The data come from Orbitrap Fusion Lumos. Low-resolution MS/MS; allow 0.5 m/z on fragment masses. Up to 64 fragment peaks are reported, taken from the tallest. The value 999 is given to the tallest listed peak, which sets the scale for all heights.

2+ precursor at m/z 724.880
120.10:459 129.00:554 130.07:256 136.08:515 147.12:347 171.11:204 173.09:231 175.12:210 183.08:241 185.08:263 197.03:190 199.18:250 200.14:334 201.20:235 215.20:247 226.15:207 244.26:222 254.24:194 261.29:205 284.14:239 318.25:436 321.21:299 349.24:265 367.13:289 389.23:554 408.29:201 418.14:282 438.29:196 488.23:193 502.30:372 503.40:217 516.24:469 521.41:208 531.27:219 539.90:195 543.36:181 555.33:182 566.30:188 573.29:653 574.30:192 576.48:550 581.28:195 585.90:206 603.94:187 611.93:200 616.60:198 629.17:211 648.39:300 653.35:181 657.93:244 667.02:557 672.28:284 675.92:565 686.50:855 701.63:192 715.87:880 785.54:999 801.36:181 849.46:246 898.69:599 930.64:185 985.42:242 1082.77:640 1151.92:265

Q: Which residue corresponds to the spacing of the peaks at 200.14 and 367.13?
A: Observed 166.99, residue mass 167.00, matched to serine (S) with phosphorylation.

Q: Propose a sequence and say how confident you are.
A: QAS(ph)PSIVIALAGNK
Estimated confidence: very high

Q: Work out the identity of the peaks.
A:
y8+ 785.54
precursor-H2O++ 715.87
y7+ 686.50
y6+ 573.29
y11+ 1082.77
y9+ 898.69
precursor-H3PO4++ 675.92
y4+ 389.23
y12-H3PO4++ 576.48
y3+ 318.25
y5+ 502.30
y1+ 147.12
b2+ 200.14
b3+ 367.13
b9-H3PO4+ 849.46
b2-NH3+ 183.08
y2+ 261.29
y13-H3PO4++ 611.93
y6+ isotope 574.30
b6-H3PO4+ 566.30
y6-H2O+ 555.33